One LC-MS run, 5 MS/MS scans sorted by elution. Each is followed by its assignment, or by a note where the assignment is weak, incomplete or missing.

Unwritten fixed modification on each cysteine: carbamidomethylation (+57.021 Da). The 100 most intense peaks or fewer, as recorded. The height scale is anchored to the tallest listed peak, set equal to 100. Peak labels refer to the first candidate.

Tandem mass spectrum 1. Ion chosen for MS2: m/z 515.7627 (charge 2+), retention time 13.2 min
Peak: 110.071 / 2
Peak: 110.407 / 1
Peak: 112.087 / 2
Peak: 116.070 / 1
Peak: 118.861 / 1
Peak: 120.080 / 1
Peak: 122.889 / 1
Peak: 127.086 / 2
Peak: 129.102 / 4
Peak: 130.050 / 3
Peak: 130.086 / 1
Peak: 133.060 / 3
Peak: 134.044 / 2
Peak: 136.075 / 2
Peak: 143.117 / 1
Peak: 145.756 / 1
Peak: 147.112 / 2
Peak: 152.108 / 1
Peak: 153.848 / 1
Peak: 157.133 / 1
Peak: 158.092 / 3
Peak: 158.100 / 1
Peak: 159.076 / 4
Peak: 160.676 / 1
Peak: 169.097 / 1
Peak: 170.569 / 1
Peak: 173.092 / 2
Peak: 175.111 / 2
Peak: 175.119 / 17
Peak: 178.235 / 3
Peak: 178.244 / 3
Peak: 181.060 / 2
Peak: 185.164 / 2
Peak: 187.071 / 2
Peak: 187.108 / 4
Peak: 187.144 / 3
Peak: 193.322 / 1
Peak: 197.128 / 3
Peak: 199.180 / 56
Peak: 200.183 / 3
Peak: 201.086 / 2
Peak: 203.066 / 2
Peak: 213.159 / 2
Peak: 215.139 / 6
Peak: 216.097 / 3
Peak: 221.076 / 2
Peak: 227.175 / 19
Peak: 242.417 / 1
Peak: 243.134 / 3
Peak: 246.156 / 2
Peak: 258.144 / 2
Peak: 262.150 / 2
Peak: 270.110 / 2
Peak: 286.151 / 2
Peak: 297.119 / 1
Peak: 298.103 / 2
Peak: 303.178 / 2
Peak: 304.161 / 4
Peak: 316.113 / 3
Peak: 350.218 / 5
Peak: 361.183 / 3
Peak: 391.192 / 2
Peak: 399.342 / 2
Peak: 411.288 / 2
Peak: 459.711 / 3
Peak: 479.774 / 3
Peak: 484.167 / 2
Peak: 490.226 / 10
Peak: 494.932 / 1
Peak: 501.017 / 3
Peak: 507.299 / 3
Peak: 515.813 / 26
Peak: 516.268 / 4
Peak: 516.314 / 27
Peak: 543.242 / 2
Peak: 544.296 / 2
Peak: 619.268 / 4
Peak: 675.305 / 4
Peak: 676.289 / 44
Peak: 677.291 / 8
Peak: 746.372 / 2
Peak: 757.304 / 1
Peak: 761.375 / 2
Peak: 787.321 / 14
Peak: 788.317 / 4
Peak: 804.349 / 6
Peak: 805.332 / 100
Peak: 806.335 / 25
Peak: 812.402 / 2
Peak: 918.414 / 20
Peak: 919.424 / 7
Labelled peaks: imm R-NH3 (112.09), y1-NH3 (158.09), y1 (175.12), a2 (199.18), a2 M+1 (200.18), b2 (227.18), y2-H2O (286.15), int(EGE-H2O) (298.10), y2 (304.16), int(EGE) (316.11), y3 (361.18), y4 (490.23), y6 (676.29), y6 M+1 (677.29), y7-NH3 (787.32), y7 (804.35)
Best match: LLQEGEGER
Estimated probability: 0.80
Next best: LLQGEEGER - 0.05
These differ by one swap of neighbours.

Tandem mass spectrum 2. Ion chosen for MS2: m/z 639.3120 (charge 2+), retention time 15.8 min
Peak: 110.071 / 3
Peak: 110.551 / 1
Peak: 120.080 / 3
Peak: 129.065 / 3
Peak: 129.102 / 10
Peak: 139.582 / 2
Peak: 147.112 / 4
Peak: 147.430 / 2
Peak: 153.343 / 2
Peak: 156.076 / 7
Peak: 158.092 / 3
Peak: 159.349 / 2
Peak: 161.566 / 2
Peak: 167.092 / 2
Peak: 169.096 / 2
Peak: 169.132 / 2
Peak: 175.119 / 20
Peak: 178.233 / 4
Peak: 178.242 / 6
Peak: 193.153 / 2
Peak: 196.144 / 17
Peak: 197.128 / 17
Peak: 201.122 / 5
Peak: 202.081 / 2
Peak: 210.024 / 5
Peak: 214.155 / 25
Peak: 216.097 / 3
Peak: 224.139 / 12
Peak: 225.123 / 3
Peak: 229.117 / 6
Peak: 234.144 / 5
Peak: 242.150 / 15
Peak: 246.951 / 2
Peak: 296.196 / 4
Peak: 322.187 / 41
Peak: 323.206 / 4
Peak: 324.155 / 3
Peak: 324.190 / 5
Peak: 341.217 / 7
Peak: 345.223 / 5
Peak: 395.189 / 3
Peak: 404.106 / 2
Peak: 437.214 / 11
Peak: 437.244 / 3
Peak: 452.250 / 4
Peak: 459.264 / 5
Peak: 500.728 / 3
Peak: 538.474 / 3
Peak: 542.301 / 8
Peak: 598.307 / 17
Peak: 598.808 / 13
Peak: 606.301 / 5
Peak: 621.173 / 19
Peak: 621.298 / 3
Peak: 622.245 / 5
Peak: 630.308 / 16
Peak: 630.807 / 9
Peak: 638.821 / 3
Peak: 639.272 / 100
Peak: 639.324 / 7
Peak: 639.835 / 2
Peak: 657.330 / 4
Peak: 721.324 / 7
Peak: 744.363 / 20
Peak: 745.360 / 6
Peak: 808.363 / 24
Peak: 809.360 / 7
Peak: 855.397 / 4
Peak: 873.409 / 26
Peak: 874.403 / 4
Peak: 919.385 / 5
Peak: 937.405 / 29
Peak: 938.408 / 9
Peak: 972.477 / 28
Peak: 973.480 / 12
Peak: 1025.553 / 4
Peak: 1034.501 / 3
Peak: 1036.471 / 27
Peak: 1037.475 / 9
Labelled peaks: y1-NH3 (158.09), y1 (175.12), a2 (214.16), b2-H2O (224.14), b2-NH3 (225.12), b2 (242.15), b3-H2O (323.21), b3-NH3 (324.19), b3 (341.22), y3 (345.22), b4-H2O (452.25), y4 (459.26), y5-CH4SO (542.30), y5 (606.30), prec-H2O++ (630.31), prec-H2O++ M+1 (630.81), y6-CH4SO (657.33), y6 (721.32), y7-CH4SO (744.36), y7-CH4SO M+1 (745.36), y7 (808.36), y7 M+1 (809.36), y8-CH4SO (873.41), y8-H2O (919.39), y8 (937.41), y8 M+1 (938.41), y9-CH4SO (972.48), y9-CH4SO M+1 (973.48), y9 (1036.47), y9 M+1 (1037.48)
Best match: QLVESDM(+15.99)NGLR
Estimated probability: 0.99
Elemental formula: C51H88N16O20S
Bond coverage: 8 of 10

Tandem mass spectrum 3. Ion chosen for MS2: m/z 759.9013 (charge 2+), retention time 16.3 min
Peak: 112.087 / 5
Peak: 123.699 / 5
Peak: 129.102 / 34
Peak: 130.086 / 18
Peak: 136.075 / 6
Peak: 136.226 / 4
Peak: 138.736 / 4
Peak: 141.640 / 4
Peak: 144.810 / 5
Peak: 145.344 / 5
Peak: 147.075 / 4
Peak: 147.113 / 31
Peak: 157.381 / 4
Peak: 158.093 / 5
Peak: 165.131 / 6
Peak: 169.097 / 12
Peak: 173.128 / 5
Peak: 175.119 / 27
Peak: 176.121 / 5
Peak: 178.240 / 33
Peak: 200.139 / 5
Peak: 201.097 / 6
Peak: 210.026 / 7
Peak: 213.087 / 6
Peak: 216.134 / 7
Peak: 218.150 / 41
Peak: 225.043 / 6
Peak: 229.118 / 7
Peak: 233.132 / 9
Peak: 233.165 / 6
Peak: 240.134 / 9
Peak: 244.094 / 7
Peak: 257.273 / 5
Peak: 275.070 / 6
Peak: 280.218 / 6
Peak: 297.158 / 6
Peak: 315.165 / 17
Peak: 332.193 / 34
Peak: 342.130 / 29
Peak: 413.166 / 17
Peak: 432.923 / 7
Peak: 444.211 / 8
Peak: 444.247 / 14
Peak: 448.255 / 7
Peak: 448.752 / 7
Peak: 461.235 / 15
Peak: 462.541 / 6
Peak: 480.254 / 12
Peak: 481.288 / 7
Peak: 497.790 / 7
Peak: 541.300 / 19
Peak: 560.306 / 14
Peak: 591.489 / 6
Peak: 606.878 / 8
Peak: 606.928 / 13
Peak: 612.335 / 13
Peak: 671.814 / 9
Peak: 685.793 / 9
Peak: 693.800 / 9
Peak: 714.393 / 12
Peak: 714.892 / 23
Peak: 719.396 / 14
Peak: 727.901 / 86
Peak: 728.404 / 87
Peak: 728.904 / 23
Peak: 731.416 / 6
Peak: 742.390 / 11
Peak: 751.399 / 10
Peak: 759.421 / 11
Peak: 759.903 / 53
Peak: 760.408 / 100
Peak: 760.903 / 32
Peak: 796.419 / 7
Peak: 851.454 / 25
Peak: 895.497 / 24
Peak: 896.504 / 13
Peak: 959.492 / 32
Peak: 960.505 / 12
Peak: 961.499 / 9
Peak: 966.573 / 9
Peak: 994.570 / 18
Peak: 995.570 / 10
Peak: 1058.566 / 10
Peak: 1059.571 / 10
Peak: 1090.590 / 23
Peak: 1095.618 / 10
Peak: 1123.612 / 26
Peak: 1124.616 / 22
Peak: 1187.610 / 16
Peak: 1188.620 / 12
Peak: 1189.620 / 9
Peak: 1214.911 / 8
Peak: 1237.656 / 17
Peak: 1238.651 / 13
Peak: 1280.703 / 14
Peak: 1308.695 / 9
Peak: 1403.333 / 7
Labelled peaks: imm R-NH3 (112.09), y1-H2O (129.10), y1-NH3 (130.09), y1 (147.11), y2-H2O (200.14), y2 (218.15), a2 (233.13), y3-NH3 (315.17), y3 (332.19), y4-NH3 (444.21), y4 (461.24), b8++ (480.25), b4-CH4SO (481.29), y5 (560.31), prec-CH4SO++ (727.90), prec-CH4SO++ M+1 (728.40), prec-CH4SO++ M+2 (728.90), b6-NH3 (742.39), prec++ (759.90), b8-CH4SO (895.50), b8-CH4SO M+1 (896.50), b8 (959.49), b9-CH4SO (994.57), b9-CH4SO M+1 (995.57), b9 (1058.57), b9 M+1 (1059.57), b10-CH4SO (1123.61), b10-CH4SO M+1 (1124.62), b10 (1187.61), b10 M+1 (1188.62), b10 M+2 (1189.62), b11-CH4SO (1237.66), b11-CH4SO M+1 (1238.65), b12-CH4SO (1308.70)
Best match: M(+15.99)IQRLTAEVENAK
Estimated probability: 0.90
Elemental formula: C63H111N19O22S
Bond coverage: 5 of 12

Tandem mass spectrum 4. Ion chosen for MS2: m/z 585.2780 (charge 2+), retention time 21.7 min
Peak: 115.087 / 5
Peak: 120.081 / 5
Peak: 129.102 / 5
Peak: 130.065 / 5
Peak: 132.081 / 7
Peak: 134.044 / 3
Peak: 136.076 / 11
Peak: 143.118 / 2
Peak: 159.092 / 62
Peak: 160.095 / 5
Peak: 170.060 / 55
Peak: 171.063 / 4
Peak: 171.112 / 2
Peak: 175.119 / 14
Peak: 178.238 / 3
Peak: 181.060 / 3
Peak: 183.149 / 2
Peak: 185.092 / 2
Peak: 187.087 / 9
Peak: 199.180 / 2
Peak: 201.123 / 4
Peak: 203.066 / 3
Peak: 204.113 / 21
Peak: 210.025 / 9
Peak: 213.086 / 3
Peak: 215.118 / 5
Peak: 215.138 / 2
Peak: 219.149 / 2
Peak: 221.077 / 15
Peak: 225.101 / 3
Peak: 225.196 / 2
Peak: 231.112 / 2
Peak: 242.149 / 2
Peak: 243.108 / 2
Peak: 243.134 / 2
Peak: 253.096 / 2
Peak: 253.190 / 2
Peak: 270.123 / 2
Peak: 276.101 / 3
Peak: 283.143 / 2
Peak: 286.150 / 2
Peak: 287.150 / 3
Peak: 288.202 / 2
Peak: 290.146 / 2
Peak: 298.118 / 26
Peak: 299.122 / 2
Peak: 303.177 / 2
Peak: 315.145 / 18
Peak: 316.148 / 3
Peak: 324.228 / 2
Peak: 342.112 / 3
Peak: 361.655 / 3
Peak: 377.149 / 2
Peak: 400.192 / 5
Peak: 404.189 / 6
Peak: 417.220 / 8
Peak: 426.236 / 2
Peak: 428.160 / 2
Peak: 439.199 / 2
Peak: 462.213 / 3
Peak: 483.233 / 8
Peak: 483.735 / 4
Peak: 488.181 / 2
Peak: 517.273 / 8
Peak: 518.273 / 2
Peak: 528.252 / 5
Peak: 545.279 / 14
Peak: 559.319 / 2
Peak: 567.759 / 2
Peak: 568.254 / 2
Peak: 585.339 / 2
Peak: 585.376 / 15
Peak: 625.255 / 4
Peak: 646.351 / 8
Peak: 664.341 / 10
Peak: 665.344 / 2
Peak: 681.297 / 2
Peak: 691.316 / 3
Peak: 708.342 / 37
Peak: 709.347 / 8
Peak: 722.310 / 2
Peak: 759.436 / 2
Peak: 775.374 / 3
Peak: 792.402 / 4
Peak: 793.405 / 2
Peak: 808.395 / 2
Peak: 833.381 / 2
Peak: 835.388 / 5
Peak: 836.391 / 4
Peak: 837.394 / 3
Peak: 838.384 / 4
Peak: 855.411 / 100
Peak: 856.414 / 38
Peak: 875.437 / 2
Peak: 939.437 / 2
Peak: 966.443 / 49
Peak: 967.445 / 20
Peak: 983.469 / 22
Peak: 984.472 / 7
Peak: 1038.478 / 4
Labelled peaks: imm F (120.08), imm Y (136.08), imm W (159.09), imm W M+1 (160.10), y1 (175.12), int(QN) (243.11), y2-NH3 (286.15), a2 (287.15), b2-NH3 (298.12), b2-NH3 M+1 (299.12), y2 (303.18), b2 (315.15), b2 M+1 (316.15), y3-NH3 (400.19), y3 (417.22), int(QFY) (439.20), b3 (462.21), y4-NH3 (528.25), y4 (545.28), y5-NH3 (691.32), y5 (708.34), y5 M+1 (709.35), y6-NH3 (838.38), y6 (855.41), y6 M+1 (856.41), y7-NH3 (966.44), y7-NH3 M+1 (967.45), y7 (983.47), y7 M+1 (984.47)
Best match: WQFYQNQR
Estimated probability: 0.99
Elemental formula: C54H72N16O14
Bond coverage: 7 of 7
Source protein: Keratin, type II cuticular Hb5 (KRT85, P78386)
Organism: Homo sapiens

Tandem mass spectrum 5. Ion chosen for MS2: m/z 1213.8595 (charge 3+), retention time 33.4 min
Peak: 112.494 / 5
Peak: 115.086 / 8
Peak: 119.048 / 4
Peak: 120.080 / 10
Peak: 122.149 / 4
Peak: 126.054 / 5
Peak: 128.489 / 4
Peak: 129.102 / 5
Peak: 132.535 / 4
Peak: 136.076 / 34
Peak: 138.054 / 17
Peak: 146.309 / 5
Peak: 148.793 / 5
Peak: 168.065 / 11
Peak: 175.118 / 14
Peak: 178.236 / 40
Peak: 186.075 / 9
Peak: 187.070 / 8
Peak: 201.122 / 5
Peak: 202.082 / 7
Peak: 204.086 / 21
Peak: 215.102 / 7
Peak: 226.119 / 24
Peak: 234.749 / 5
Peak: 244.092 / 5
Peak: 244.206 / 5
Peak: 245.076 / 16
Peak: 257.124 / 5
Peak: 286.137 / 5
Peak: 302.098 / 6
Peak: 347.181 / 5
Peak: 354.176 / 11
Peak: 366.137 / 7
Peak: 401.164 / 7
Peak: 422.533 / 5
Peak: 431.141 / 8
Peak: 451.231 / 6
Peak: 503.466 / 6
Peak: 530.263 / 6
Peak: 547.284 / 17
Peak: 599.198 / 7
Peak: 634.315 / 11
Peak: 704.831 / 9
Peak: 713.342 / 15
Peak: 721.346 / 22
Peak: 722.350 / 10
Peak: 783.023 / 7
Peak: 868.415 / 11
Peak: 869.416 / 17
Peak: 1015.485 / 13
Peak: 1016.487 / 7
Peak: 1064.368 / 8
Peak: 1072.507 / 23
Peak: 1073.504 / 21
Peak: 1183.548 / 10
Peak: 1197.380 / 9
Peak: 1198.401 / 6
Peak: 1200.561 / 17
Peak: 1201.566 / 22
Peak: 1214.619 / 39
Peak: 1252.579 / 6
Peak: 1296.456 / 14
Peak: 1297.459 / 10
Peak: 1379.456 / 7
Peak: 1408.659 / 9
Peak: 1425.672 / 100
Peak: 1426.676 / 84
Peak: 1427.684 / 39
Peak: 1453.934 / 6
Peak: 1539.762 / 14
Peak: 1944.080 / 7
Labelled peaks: imm F (120.08), imm Y (136.08), y1 (175.12), int(DA) (187.07), int(DV) (215.10), int(PQ) (226.12), int(DE) (245.08), int(QQ) (257.12), int(VDA) (286.14), int(DAD) (302.10), int(PQQ) (354.18), int(VDAD) (401.16), int(DADE) (431.14), y5-NH3 (530.26), y5 (547.28), y6 (634.32), y13-NH3++ (704.83), y13++ (713.34), y7 (721.35), y7 M+1 (722.35), y8 (868.42), y9 (1015.49), y9 M+1 (1016.49), y10 (1072.51), y10 M+1 (1073.50), y11-NH3 (1183.55), b10 (1197.38), y11 (1200.56), y11 M+1 (1201.57), b11 (1296.46), b11 M+1 (1297.46), y13-NH3 (1408.66), y13 (1425.67), y13 M+1 (1426.68), y13 M+2 (1427.68)
Best match: ALM(+15.99)DEEDM(+15.99)DDVVDADEYLIPQQGFFSSPSTSR
Estimated probability: 0.90
Elemental formula: C154H231N37O61S2
Bond coverage: 11 of 31
Source protein: Epidermal growth factor receptor (EGFR, P00533)
Organism: Homo sapiens

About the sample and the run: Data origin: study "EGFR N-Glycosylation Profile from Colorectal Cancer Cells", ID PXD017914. The sample comes from Homo sapiens. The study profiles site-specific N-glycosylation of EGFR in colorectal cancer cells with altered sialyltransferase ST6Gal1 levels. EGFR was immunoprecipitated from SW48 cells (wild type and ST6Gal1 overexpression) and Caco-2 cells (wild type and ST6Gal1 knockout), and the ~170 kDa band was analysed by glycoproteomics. Experimental condition: material: EGFR immunoprecipitate from colorectal cancer cells (in-gel digest); extract: EGFR immunoprecipitation, ~170 kDa gel band. The sample was digested using trypsin. MS2 spectra: HCD, acquired on Orbitrap Fusion.